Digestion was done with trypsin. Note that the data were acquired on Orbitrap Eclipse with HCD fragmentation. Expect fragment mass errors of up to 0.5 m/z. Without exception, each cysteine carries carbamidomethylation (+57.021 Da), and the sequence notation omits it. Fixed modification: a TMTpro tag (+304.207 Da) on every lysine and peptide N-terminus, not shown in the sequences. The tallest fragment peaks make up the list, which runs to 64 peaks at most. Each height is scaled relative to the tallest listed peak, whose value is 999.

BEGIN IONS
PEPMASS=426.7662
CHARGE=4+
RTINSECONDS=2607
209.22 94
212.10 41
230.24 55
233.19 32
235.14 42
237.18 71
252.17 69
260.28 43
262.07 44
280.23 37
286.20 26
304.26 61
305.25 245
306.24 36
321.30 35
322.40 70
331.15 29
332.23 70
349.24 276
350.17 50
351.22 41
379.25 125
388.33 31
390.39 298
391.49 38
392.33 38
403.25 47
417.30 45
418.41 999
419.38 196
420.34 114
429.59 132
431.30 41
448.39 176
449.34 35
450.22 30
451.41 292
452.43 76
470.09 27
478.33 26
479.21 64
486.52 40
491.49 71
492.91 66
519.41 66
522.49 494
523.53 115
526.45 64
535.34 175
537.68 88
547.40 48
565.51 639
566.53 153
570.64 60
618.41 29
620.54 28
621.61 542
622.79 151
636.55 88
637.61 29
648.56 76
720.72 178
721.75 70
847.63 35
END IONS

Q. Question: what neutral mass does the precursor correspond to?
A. Using (m/z − 1.00728) × 4, the mass is 1703.036 Da.

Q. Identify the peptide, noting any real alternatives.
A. IFAPNHVVAK, almost certain, 99%

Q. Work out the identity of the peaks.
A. 418.41 is b1, 565.51 is b2, 621.61 is y3, 522.49 is y2, 390.39 is a1, 451.41 is y1, 419.38 is b1 iso1, 720.72 is y4, 566.53 is b2 iso1, 622.79 is y3 iso1, 429.59 is y5++, 523.53 is y2 iso1, 636.55 is b3, 452.43 is y1 iso1, 721.75 is y4 iso1, 492.91 is b6++, 570.64 is y8++, 486.52 is y6++, 847.63 is b5, 637.61 is b3 iso1

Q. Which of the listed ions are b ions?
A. b1, b2, b3, b5 and b6.

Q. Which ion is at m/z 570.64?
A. The ion at m/z 570.64 is y8++, corresponding to the last 8 residues (APNHVVAK), charge 2+.

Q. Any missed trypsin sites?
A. Zero.